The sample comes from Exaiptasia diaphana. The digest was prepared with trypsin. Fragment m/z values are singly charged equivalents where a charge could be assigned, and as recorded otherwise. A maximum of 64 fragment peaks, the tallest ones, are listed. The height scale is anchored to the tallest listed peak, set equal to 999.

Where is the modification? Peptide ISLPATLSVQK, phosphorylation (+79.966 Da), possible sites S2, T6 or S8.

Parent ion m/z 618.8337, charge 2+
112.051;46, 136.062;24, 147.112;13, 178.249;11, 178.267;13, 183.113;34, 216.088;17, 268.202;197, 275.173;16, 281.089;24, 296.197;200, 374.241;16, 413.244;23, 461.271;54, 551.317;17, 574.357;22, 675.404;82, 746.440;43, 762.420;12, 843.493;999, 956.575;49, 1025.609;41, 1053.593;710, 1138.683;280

The modified residue is S2: IS[+79.9663]LPATLSVQK. What is seen for y6+ at 675.404, y8+ at 843.493 and y9+ at 956.575 fits S2 and does not fit T6. S2 fits y4+ at 461.271, y6+ at 675.404 and y8+ at 843.493; the alternative, S8, fails to.

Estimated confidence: confident, 99%
Identified fragments:
m/z 147.112: y1+
m/z 275.173: y2+
m/z 374.241: y3+
m/z 461.271: y4+
m/z 574.357: y5+
m/z 675.404: y6+
m/z 746.440: y7+
m/z 843.493: y8+
m/z 956.575: y9+
m/z 281.089: b2+
m/z 413.244: y8-H2O++
m/z 1025.609: y10-H3PO4+
m/z 183.113: b2-H3PO4+
m/z 296.197: b3-H3PO4+